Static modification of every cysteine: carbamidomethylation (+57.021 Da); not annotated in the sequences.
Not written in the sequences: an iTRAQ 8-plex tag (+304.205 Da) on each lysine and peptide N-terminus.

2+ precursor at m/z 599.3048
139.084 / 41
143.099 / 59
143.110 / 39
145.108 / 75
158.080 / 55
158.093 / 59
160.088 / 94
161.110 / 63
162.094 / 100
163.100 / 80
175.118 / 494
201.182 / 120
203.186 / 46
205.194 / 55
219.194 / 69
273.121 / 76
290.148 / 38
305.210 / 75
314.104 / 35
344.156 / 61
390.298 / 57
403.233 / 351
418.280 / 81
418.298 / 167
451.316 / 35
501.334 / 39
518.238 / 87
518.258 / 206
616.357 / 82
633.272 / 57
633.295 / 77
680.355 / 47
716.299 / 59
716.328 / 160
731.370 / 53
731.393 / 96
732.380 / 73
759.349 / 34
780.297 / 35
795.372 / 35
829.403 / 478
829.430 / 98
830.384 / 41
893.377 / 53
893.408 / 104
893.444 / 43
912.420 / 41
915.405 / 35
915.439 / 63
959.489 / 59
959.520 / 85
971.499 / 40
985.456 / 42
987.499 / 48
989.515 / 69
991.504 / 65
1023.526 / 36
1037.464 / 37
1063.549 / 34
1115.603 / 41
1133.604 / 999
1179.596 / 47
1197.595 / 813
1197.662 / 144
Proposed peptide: IM(+15.99)DDLDR
P(correct): 0.70
Alternative assignments: LM(+15.99)DDLDR, probability 0.30
Observed mass: 1196.595 Da
Fragment ions for the leading candidate: 175.118 y1; 403.233 y3; 518.258 y4; 418.298 b1; 716.328 y6-CH4SO; 731.393 b4-CH4SO; 633.295 y5; 273.121 y2-NH3; 158.093 y1-NH3; 390.298 a1; 680.355 b3; 501.334 b2-CH4SO; 290.148 y2; 795.372 b4

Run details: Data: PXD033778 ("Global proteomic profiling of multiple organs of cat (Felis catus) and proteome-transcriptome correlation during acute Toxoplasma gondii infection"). The sample was taken from Felis catus. Sample conditions: time: 7 days post-infection. Protease: trypsin. Instrument for these spectra: TripleTOF 5600.